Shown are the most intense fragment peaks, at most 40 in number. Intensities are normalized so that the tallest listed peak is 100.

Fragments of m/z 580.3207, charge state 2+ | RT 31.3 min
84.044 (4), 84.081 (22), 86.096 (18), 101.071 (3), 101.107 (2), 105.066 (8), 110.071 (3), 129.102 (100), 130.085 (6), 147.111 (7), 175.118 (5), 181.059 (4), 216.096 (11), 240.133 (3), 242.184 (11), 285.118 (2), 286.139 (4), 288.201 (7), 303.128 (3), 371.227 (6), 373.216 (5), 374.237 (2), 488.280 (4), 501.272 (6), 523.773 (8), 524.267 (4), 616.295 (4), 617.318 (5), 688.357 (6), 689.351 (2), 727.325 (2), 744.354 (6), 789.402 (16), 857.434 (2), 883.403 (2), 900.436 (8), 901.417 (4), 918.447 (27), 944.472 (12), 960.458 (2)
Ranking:
#1 LKETAENNLK [99%]
Modifications: none
Chemical formula: C49H86N14O18
Monoisotopic mass: 1158.6245 Da
Bond coverage: 9 of 9
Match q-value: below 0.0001
Protein match: Heat shock protein 105 kDa (Hsph1, Q61699)
Location: 125-134
Observed mass: 1158.627 Da
Annotated peaks:
- 147.11: y_1
- 374.24: y_3
- 488.28: y_4
- 617.32: y_5
- 688.36: y_6
- 789.40: y_7
- 918.45: y_8
- 523.77: y_9++
- 242.18: b_2
- 371.23: b_3
- 900.44: b_8
- 129.10: y_1-H2O
- 130.09: y_1-NH3
- 901.42: y_8-NH3
- 883.40: b_8-NH3
- 84.04: E-H2O immonium
- 84.08: K-NH3 immonium
- 86.10: L/I immonium
- 101.11: K immonium
Looks chimeric with: SQSLQDQPTR [z=2] - y_1 175.12, b_2 216.10, b_3 303.13, y_3 373.22, y_4 501.27, y_6 744.35, y_8 944.47

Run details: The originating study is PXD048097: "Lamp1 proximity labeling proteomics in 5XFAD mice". Material from Mus musculus was analysed. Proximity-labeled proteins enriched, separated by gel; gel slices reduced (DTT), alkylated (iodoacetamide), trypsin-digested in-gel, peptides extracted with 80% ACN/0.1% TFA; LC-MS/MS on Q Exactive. The sample: treatment: proximity labeling with Lamp1 bait. Proteolysis was carried out with trypsin. Recorded with HCD fragmentation (instrument: Q Exactive).